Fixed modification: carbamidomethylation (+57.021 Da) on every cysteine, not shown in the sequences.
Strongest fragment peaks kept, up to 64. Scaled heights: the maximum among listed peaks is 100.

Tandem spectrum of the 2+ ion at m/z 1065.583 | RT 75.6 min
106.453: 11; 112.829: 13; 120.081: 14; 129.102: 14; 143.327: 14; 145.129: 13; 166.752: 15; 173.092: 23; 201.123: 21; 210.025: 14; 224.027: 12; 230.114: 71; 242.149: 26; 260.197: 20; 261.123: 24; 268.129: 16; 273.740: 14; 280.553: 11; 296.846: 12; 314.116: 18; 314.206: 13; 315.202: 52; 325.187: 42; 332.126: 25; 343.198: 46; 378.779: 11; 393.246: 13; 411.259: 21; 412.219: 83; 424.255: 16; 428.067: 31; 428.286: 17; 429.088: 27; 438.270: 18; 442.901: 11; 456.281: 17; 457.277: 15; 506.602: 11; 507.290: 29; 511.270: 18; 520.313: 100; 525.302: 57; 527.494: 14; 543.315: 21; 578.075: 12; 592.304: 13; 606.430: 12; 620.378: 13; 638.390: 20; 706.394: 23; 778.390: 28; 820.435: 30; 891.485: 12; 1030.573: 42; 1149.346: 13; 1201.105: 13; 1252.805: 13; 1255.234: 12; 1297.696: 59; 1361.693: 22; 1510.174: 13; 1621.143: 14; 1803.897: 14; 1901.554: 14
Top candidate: TAGLLSLLPSM[+15.9949]PLNWPYLK - confident
Modifications: oxidation on M11 | Monoisotopic mass: 2129.1595 Da | Bonds covered: 11 of 18 | Protein's organism: Homo sapiens
Marked peaks: 129.102 -> y1-18, 173.092 -> b2, 230.114 -> b3, 242.149 -> AGL internal, 260.197 -> y2, 314.116 -> PSM[+15.9949]-18 internal, 314.206 -> LLS internal, 315.202 -> a4, 325.187 -> b4-18, 332.126 -> PSM[+15.9949] internal, 343.198 -> b4, 411.259 -> SLLP internal, 428.286 -> a5, 438.270 -> b5-18, 456.281 -> b5, 511.270 -> PLNW internal, 520.313 -> y4, 525.302 -> b6-18, 543.315 -> b6, 638.390 -> b7-18, 706.394 -> y5, 820.435 -> y6, 1030.573 -> y8, 1297.696 -> y11-64, 1361.693 -> y11

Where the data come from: In terms of species, the sample is from Homo sapiens. Sample conditions: clinical group: histologically normal; time: adult; material: lung; extract: SDS-PAGE gel protein fractionation; method: gel fractionation, LTQ Orbitrap Velos; fraction: 02. The data were collected using HCD fragmentation.